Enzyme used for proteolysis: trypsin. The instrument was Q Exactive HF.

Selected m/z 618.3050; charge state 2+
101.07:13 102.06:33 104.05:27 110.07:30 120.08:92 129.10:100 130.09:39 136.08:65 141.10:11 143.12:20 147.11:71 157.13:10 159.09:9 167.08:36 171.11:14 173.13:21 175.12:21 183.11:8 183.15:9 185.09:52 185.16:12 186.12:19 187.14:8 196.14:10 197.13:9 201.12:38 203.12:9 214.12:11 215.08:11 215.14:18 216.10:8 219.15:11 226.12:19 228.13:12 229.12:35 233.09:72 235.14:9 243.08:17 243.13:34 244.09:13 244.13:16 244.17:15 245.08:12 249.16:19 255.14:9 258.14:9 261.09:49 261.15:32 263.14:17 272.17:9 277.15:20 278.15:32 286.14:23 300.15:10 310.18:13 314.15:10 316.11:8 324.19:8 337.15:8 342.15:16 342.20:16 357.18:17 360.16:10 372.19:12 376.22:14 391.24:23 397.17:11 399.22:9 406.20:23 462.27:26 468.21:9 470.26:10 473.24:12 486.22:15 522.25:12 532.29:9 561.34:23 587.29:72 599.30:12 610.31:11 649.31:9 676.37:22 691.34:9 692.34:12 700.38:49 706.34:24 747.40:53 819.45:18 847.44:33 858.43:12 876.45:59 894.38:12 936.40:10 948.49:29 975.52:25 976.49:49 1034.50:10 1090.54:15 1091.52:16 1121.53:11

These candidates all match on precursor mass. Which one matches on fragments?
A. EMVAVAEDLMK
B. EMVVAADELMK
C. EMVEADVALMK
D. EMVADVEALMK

Candidate C. The number of matched b and y ions is 8 for A, 8 for B, 11 for C and 8 for D.

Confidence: very strong, 99%
Peak labels: a1+ 102.06, immonium M 104.05, y1-H2O+ 129.10, y1-NH3+ 130.09, y1+ 147.11, a2+ 233.09, b2-H2O+ 243.08, b2+ 261.09, y2+ 278.15, int ADV 286.14, int VEA 300.15, int EAD 316.11, b3-H2O+ 342.15, int ADVA 357.18, b3+ 360.16, y3+ 391.24, int DVAL 399.22, y4+ 462.27, y5+ 561.34, y6+ 676.37, y7+ 747.40, y8-H2O+ 858.43, y8+ 876.45, y9+ 975.52
Probably mixed in: RAPFDLFENK (2+, m/z 618.82): y2+ 261.15, b5+ 587.29, b6+ 700.38, b7+ 847.44, b8+ 976.49